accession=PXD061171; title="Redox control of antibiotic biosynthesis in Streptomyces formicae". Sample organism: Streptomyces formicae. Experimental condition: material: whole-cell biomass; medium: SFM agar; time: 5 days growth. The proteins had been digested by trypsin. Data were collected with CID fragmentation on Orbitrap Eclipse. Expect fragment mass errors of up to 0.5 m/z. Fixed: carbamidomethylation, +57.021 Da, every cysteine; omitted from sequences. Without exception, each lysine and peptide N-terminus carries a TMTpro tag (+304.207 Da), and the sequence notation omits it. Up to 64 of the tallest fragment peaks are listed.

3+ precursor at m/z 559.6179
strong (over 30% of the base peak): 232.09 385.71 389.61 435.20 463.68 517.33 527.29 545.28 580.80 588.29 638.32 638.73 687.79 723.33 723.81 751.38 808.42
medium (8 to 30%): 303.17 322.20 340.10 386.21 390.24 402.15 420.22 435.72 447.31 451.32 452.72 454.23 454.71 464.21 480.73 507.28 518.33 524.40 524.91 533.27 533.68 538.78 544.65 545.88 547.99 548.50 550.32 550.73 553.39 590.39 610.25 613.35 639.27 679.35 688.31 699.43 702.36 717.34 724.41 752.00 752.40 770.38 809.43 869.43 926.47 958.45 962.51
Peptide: AAYCVGYADVAGR
ID confidence: firm
Mods: only the fixed ones
Molecular formula: C67[13C]7H114N18[15N]2O22S
Cleavages seen: 10 of 12
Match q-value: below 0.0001
From protein: Maltokinase (KY5_5577c, A0A291QGM6)
Protein positions: 416-428
Observed mass: 1675.832 Da
Explained peaks:
* 232.09 = y2 +GR
* 303.17 = y3 +A
* 402.15 = y4 +V
* 517.33 = y5 +D
* 588.29 = y6 +A
* 751.38 = y7 +Y
* 808.42 = y8 +G
* 454.23 = y9^2+ +V
* 447.31 = b2 +AA
* 770.38 = b4 +YC
* 869.43 = b5 +V
* 926.47 = b6 +G
* 463.68 = b6^2+
* 545.28 = b7^2+ +Y
* 580.80 = b8^2+ +A
* 638.32 = b9^2+ +D
* 687.79 = b10^2+ +V
* 723.33 = b11^2+ +A
* 752.00 = b12^2+ +G
* 518.33 = y5 iso1
* 809.43 = y8 iso1